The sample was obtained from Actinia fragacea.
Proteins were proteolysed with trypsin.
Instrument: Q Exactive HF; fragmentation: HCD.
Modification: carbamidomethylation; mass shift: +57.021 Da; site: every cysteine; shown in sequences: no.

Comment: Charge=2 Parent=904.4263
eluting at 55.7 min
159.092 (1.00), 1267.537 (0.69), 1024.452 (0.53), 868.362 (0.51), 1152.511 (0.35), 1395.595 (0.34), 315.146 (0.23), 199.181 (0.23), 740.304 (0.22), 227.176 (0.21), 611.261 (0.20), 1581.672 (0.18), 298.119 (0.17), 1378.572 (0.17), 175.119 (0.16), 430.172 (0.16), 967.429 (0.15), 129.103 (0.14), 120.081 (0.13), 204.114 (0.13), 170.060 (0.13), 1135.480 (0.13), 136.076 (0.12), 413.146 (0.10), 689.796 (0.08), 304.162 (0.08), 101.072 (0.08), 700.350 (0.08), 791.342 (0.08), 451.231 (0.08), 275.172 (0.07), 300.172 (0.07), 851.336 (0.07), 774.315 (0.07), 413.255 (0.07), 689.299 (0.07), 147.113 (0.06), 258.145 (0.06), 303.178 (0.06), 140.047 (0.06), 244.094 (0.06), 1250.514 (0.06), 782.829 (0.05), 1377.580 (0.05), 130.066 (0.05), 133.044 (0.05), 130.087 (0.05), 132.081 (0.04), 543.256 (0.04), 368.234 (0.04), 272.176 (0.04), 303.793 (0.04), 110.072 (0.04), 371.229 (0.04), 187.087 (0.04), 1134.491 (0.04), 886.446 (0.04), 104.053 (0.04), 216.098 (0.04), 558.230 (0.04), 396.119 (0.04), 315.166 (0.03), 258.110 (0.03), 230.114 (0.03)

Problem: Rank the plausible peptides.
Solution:
#1 ILWQDQGVQECFER: confident

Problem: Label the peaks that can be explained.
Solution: 101.072 immonium Q; 120.081 immonium F; 133.044 immonium C(cam); 159.092 immonium W; 175.119 y1; 199.181 a2; 216.098 int. QD-CO; 227.176 b2; 230.114 int. QE-CO; 244.094 int. QD; 258.110 int. QE; 272.176 int. LW-CO; 300.172 int. LW; 304.162 y2; 315.146 int. WQ; 413.255 b3; 430.172 int. WQD; 451.231 y3; 543.256 int. LWQD; 558.230 int. WQDQ; 611.261 y4; 689.299 y11-H2O²⁺; 689.796 y11-H2O²⁺ iso1; 740.304 y5; 782.829 y12-NH3²⁺; 791.342 y12²⁺; 851.336 y6-NH3; 868.362 y6; 967.429 y7; 1024.452 y8; 1134.491 y9-H2O; 1135.480 y9-NH3; 1152.511 y9; 1250.514 y10-NH3; 1267.537 y10; 1377.580 y11-H2O; 1378.572 y11-NH3; 1395.595 y11; 1581.672 y12